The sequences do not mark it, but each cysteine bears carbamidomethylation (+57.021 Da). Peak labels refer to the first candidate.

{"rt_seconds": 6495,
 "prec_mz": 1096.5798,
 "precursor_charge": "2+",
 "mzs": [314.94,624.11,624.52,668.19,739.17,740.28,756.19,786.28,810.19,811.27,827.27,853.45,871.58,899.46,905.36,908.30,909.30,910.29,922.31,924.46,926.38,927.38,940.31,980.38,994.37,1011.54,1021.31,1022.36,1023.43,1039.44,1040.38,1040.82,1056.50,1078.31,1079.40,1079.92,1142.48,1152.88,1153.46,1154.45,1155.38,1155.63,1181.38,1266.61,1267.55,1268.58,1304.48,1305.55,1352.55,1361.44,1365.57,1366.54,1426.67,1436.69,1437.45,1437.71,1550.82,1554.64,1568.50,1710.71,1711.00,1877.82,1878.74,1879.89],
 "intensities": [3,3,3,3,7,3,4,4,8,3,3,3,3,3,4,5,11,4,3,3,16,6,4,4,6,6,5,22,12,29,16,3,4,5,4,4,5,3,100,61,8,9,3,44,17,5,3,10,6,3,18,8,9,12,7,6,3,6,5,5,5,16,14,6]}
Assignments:
* 1153.46 = y12
* 1154.45 = y12+i
* 1266.61 = y13
* 1039.44 = b10
* 1022.36 = b10-17
* 1365.57 = y14
* 1267.55 = y13+i
* 1040.38 = b10+i
* 926.38 = b9
* 1877.82 = b19
* 1878.74 = b19+i
* 1023.43 = b10-17+i
* 1436.69 = y15
* 909.30 = b9-17
* 1366.54 = y14+i
* 810.19 = b8-17
* 739.17 = b7-17
* 927.38 = b9+i
* 1011.54 = a10
* 1021.31 = b10-18
* 908.30 = b9-18
* 910.29 = b9-17+i
* 756.19 = b7
* 1056.50 = y11
* 1304.48 = b14-17
* 827.27 = b8
* 811.27 = b8-17+i
* 853.45 = y8-18
* 740.28 = b7-17+i
* 924.46 = y9-18
Proposed peptides:
1. GGWDNLLAVIPGGASCPIVPAK: 90%
Modified residues: only the fixed ones
Monoisotopic mass: 2191.1460 Da
Precursor error: -0.4 ppm
Matched intensity: 74%
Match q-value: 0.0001
Measured neutral mass: 2191.145 Da
Residues the ladder does not order: G1-L7, G12-V19, P20-K22

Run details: Material from Rhizobium cf. leguminosarum was analysed. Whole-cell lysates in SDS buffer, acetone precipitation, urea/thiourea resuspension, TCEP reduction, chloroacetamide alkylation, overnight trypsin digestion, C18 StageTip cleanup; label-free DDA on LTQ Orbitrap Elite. Sample conditions: material: whole cell lysate; treatment: sulfoquinovose. The proteins had been digested by trypsin. How were the spectra acquired? On LTQ Orbitrap Elite, using CID. Fragment tolerance: 0.5 m/z.